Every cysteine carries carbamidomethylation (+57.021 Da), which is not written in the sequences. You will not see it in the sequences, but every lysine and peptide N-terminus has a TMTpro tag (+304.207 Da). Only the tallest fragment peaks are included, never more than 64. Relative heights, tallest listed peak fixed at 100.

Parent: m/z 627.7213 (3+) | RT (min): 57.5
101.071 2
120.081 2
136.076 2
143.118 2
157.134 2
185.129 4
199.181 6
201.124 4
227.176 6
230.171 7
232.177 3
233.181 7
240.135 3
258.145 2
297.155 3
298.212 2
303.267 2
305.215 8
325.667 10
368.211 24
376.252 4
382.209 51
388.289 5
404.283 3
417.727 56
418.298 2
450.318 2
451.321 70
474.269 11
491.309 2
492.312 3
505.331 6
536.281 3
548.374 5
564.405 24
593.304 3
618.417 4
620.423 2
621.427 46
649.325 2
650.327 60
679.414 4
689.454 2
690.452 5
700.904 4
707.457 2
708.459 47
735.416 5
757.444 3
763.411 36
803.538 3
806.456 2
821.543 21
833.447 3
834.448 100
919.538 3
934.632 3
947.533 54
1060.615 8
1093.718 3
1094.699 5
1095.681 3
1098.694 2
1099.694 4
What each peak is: 451.321 y1, 564.405 y2, 621.427 y3, 708.459 y4, 821.543 y5, 934.632 y6, 376.252 b1, 536.281 b2, 593.304 b3, 650.327 b4, 763.411 b5, 834.448 b6, 947.533 b7, 1060.615 b8, 690.452 y4-H2O, 803.538 y5-H2O, 735.416 a5, 806.456 a6, 919.538 a7, 157.134 internal IA-CO, 185.129 internal IA, 199.181 internal LI-CO, 201.124 internal LS, 227.176 internal LI, 240.135 internal LSG-H2O, 258.145 internal LSG, 298.212 internal IAL, 305.215 intact tag
Proposed sequence: ACGGIALILSGLK
Reliability: high
Could also be: none
Mods: only the fixed ones | Formula: C72[13C]14H151N17[15N]4O22S | Mass error: +0.3 ppm | Cleavages seen: 12 of 12 | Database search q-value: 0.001 | Source protein: Tripeptidyl-peptidase 2 (TPP2, P29144) | Position in protein: 455-467 | Species: Homo sapiens | Measured neutral mass: 1880.142 Da | Specificity: one end was not made by the enzyme

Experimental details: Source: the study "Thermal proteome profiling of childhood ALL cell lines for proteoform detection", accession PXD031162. In terms of species, the sample is from Homo sapiens. Sample details: material: cells; health: childhood B cell precursor acute lymphoblastic leukemia; extract: soluble protein after heat treatment; fraction: 56. The protein sample was treated with trypsin for digestion. Instrument: Q Exactive HF (fragmentation by HCD).